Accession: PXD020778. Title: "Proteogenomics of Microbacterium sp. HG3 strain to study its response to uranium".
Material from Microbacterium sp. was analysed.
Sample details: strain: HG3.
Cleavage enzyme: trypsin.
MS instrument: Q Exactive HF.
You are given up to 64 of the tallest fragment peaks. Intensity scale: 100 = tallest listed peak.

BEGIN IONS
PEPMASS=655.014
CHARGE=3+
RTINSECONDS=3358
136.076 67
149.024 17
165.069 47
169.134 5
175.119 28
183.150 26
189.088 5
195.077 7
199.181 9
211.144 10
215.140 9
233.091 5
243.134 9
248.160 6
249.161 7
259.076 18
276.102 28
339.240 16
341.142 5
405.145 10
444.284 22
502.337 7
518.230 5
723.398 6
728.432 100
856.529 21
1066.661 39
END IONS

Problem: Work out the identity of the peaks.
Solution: immonium Y 136.076, y1+ 175.119, internal-PI-CO 183.150, internal-PI 211.144, internal-IT 215.140, internal-EL 243.134, b2-NH3+ 259.076, b2+ 276.102, internal-PIK 339.240, b3+ 405.145, y4+ 502.337, b4+ 518.230, y6+ 728.432, y7+ 856.529, y9+ 1066.661

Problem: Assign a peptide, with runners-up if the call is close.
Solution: M[Oxidation]QELYSEPIKPELITR (confident)

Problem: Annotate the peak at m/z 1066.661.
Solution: The peak at m/z 1066.661 belongs to y9+, i.e. the last 9 residues (PIKPELITR), charge 1+.